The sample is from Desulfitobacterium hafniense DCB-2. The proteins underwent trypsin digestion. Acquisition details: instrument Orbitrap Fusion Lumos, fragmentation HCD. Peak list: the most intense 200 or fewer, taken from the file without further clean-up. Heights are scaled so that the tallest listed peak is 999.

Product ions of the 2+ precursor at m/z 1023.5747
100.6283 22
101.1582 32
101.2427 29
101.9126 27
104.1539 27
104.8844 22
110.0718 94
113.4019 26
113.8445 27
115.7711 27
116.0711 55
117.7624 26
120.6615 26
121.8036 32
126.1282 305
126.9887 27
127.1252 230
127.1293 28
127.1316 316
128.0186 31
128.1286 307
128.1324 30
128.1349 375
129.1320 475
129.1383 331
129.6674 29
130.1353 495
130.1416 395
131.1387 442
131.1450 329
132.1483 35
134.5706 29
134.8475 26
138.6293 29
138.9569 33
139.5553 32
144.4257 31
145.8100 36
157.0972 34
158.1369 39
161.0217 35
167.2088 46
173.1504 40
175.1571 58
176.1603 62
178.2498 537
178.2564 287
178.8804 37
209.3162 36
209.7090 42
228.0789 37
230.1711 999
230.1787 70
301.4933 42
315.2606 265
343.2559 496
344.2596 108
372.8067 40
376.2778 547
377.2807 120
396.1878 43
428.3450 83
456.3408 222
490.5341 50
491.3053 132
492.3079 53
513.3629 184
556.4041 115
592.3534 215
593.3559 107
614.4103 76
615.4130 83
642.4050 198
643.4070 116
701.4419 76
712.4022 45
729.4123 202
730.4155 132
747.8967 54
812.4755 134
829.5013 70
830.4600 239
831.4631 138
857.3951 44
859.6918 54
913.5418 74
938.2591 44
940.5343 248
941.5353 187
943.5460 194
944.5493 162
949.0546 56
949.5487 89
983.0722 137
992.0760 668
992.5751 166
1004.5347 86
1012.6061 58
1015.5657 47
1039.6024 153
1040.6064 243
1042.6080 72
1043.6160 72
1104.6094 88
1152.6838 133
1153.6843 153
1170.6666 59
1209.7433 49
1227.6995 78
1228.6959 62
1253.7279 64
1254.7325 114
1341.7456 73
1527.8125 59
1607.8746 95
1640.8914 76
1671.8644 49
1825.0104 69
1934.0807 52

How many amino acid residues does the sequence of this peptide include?
Number of residues: 14.

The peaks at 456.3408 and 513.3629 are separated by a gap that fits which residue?
Gap: 57.0221 | Match: glycine (G) | Residue mass: 57.0215

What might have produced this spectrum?
(tmt)-LLGESM(ox)QVLTHTDK(tmt) (99%)

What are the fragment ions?
- 110.07: imm. H
- 126.13: reporter ion
- 127.13: reporter ion
- 127.13: reporter ion
- 127.13: reporter ion
- 128.13: reporter ion
- 128.13: reporter ion
- 128.13: reporter ion
- 129.13: reporter ion
- 129.14: reporter ion
- 130.14: reporter ion
- 130.14: reporter ion
- 131.14: reporter ion
- 131.15: reporter ion
- 132.15: reporter ion isotope
- 230.17: intact tag
- 315.26: a1
- 343.26: b1
- 344.26: b1 isotope
- 376.28: y1
- 377.28: y1 isotope
- 428.35: a2
- 456.34: b2
- 491.31: y2
- 492.31: y2 isotope
- 513.36: b3
- 592.35: y3
- 593.36: y3 isotope
- 614.41: a4
- 642.41: b4
- 643.41: b4 isotope
- 729.41: y4
- 730.42: y4 isotope
- 812.48: b6-CH4SO
- 830.46: y5
- 831.46: y5 isotope
- 940.53: b7-CH4SO
- 941.54: b7-CH4SO isotope
- 943.55: y6
- 944.55: y6 isotope
- 1004.53: b7
- 1039.60: b8-CH4SO
- 1042.61: y7
- 1043.62: y7 isotope
- 1152.68: b9-CH4SO
- 1153.68: b9-CH4SO isotope
- 1170.67: y8

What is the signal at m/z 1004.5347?
Identity of m/z 1004.5347: b7 - the first 7 residues (LLGESMQ), charge 1+.